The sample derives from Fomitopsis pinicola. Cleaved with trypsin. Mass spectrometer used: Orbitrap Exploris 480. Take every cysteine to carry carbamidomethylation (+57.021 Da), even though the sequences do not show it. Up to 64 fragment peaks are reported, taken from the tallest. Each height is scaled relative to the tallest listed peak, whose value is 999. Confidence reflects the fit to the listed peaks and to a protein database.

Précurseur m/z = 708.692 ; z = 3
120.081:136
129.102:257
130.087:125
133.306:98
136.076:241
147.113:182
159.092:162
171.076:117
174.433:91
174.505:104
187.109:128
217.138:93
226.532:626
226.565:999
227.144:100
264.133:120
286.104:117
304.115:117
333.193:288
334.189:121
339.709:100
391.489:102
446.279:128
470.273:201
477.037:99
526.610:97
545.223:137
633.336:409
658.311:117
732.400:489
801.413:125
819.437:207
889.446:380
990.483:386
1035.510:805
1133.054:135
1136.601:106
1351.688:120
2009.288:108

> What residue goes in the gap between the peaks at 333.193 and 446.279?
Here the gap is 113.086, a match for leucine or isoleucine (L/I) with its residue mass of 113.084.

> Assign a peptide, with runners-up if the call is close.
ARLEYVSTDVTDQEAIWK
How sure: very high
Lower-ranked matches: none found

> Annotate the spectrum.
147.11 -> y1; 333.19 -> y2; 446.28 -> y3; 889.45 -> y7; 990.48 -> y8; 470.27 -> b4; 633.34 -> b5; 732.40 -> b6; 819.44 -> b7; 1035.51 -> b9; 129.10 -> y1-H2O; 130.09 -> y1-NH3; 187.11 -> internal-VS; 286.10 -> internal-STD-H2O; 304.12 -> internal-STD; 136.08 -> imm(Y); 159.09 -> imm(W)

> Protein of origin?
NAD-binding protein (FOMPIDRAFT_1026770, S8EP34, Fomitopsis schrenkii), residues 100 to 117.

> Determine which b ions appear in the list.
b4, b5, b6, b7 and b9.

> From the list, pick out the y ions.
y1, y2, y3, y7 and y8.